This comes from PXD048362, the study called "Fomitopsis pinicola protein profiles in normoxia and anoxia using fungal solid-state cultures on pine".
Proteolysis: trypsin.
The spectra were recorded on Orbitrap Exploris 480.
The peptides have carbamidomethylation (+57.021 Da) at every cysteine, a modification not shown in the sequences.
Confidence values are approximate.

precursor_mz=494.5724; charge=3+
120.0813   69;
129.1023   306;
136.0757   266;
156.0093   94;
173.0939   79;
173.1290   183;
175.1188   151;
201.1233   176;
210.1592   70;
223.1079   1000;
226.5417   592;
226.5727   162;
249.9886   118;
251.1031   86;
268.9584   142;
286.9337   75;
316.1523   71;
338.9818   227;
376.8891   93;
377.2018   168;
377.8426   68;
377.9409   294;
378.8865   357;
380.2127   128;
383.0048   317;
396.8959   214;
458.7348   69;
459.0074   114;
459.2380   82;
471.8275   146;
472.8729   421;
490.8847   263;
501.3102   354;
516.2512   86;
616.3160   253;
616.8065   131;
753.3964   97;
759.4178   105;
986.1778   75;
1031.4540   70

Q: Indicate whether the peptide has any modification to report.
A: Negative.

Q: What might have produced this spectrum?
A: SYSIDYHDPTKR
Estimated probability: 99%

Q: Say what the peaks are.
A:
136.0757  imm. Y
175.1188  y1
223.1079  a2
251.1031  b2
316.1523  int SID
377.2018  y6++
458.7348  y7++
501.3102  y4
516.2512  y8++
616.3160  y10++
753.3964  y6

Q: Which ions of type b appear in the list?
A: b2.

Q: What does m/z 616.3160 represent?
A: The peak at m/z 616.3160 is the ion y10++, which here means the last 10 residues (SIDYHDPTKR), charge 2+.

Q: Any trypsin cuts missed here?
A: 1, on the C-terminal side of K11.

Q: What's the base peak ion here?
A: Ion a2 is the peak at m/z 223.1079: the first 2 residues (SY), charge 1+, minus CO.